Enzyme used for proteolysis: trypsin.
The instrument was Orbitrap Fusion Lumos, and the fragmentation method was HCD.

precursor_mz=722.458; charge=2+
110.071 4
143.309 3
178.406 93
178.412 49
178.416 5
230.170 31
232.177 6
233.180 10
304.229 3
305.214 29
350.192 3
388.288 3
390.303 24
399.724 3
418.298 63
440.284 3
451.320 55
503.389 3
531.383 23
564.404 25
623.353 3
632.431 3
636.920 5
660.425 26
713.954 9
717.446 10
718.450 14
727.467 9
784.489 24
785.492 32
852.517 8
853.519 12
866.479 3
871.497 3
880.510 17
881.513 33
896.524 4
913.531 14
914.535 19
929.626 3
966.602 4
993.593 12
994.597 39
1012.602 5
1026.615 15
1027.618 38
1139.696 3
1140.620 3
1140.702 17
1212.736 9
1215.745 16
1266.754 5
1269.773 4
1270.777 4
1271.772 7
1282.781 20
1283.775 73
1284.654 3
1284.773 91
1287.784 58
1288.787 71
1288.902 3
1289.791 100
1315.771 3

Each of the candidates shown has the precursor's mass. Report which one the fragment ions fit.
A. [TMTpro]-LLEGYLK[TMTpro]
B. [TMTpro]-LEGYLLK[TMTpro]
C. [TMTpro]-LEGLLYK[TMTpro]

A. Matches (b and y ions) = 12 for A, 6 for B and 6 for C.

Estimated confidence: near certain, 99%
Explained peaks: {"y1": 451.320, "y2": 564.404, "y3": 727.467, "y4": 784.489, "y5": 913.531, "y6": 1026.615, "b1": 418.298, "b2": 531.383, "b3": 660.425, "b4": 717.446, "b5": 880.510, "b6": 993.593, "a1": 390.303, "a2": 503.389, "a3": 632.431, "a5": 852.517, "intact tag": 305.214}